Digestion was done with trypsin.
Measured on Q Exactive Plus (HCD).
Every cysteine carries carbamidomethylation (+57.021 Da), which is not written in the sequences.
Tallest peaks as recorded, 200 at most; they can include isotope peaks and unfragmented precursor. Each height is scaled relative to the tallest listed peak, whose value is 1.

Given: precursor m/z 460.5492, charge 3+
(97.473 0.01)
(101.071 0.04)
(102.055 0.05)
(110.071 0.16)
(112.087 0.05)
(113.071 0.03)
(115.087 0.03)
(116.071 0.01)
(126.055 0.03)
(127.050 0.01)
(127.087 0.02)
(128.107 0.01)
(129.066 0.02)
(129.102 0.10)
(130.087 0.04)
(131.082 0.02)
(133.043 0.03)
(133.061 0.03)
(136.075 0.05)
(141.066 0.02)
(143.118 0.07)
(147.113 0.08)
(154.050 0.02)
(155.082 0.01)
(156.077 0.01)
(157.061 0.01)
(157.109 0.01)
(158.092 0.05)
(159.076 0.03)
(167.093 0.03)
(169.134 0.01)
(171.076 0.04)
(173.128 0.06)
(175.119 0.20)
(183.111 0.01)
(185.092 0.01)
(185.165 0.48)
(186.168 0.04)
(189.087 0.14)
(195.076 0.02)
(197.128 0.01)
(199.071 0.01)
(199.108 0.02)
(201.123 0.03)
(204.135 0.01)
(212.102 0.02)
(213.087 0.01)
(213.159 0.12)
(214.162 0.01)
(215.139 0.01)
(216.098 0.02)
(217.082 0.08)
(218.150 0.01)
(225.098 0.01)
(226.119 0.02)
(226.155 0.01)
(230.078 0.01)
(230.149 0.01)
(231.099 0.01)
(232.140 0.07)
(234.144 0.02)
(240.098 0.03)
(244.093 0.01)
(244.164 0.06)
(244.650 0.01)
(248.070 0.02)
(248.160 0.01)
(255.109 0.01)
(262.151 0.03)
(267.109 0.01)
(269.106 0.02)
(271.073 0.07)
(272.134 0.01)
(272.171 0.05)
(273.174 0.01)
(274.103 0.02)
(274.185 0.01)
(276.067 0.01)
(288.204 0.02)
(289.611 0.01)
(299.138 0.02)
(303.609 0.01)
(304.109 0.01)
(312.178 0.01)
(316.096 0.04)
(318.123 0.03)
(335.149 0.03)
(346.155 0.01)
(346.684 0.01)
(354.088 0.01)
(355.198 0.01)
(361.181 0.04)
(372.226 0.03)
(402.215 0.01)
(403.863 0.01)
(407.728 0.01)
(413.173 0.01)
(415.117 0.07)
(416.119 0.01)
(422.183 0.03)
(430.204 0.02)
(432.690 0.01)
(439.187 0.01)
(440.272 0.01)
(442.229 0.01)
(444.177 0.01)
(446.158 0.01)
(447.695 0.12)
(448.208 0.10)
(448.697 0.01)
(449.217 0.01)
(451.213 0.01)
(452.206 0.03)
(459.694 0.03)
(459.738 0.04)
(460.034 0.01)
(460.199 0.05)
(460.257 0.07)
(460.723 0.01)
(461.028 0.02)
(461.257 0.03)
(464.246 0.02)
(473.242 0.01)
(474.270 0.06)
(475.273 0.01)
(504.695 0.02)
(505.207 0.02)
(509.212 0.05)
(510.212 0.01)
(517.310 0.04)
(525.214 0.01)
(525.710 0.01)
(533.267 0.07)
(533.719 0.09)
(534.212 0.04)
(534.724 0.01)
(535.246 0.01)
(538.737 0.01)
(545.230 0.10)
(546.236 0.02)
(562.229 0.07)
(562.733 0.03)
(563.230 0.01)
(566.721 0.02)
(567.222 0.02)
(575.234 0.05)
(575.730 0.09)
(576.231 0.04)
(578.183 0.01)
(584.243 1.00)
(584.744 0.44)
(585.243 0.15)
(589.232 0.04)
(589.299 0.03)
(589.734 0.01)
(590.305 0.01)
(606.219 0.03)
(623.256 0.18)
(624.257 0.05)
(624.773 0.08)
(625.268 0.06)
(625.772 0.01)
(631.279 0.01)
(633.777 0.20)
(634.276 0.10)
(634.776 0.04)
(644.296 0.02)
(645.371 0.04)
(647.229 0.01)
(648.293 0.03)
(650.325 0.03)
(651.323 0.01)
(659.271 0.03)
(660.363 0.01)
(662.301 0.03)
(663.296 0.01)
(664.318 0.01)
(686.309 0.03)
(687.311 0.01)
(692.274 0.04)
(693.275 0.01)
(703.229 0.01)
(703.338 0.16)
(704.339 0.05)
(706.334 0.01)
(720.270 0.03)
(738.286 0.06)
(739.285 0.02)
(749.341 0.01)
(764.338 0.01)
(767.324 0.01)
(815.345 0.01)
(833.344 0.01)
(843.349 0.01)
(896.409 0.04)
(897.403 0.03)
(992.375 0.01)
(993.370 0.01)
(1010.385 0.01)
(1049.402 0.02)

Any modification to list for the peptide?
Yes, the peptide has deamidation on N7.

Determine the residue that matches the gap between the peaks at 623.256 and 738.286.
With a residue mass of 115.027, asparagine (N) with deamidation matches the gap of 115.030.

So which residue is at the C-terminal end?
The residue is arginine (R).

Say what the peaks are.
175.119  y1
335.149  y2
422.183  y3
509.212  y4
255.109  y4^2
623.256  y5
738.286  y6
447.695  y7^2
505.207  y8^2
533.719  y9^2
584.243  y10^2
633.777  y11^2
213.159  b2
157.109  y1-18
158.092  y1-17
318.123  y2-17
720.270  y6-18
439.187  y7-17^2
992.375  y8-17
1049.402  y9-17
575.234  y10-18^2
575.730  y10-17^2
624.773  y11-18^2
185.165  a2
131.082  int TG-28
141.066  int TG-18
159.076  int TG
173.128  int VT-28
183.111  int VT-18
201.123  int VT
230.078  int N[+0.9840]N
248.070  int SC
272.134  int DR
274.103  int TGD
430.204  int TGDR
112.087  immonium R-17
133.043  immonium C(cam)
186.168  a2+i
214.162  b2+i
510.212  y4+i
576.231  y10-17^2+i
584.744  y10^2+i
585.243  y10^2+2i
624.257  y5+i
634.276  y11^2+i
634.776  y11^2+2i
739.285  y6+i
993.370  y8-17+i

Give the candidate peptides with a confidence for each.
LVTGDRN[+0.9840]NSSCR (high)

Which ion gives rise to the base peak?
m/z 584.243: y10^2, the last 10 residues (TGDRNNSSCR), charge 2+.